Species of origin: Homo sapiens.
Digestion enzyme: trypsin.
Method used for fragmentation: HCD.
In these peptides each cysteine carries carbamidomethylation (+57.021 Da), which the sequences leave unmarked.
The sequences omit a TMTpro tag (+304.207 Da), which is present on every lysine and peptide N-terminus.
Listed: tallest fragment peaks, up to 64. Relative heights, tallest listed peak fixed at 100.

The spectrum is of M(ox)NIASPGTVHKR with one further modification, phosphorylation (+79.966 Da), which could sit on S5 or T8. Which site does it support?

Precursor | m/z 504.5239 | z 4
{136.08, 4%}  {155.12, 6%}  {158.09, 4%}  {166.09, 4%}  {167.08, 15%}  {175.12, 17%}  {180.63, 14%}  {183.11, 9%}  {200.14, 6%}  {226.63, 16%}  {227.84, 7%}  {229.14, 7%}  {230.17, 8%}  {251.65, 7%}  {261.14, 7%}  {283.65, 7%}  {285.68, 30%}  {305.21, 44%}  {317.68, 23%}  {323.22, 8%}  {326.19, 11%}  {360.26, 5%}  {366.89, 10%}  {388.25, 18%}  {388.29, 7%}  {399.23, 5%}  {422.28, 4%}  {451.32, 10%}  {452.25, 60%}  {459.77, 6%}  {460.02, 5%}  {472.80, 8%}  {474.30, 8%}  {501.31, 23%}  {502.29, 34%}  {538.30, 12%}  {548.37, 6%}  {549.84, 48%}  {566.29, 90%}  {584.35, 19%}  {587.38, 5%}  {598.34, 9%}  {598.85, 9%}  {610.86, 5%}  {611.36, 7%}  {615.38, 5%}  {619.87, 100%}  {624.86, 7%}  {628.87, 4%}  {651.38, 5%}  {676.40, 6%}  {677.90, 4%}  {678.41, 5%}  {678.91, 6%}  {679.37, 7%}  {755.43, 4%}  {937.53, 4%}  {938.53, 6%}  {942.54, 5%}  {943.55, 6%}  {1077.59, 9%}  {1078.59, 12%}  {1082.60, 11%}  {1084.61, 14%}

The site is S5, and the peptide is written M(ox)NIAS(ph)PGTVHKR. It is S5, and not T8, that fits y7+++ at 366.89, y6++ at 501.31 and y7++ at 549.84.

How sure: 0.99
Peak identities: y1-NH3+ (158.09) | y1+ (175.12) | tag ion (305.21) | y7+++ (366.89) | y4++ (422.28) | b1+ (452.25) | y5++ (472.80) | y6++ (501.31) | b2-CH4SO+ (502.29) | a2+ (538.30) | y7++ (549.84) | b2+ (566.29) | y8-H3PO4++ (584.35) | b3-CH4SO+ (615.38) | y9-H3PO4++ (619.87) | a3+ (651.38) | b3+ (679.37)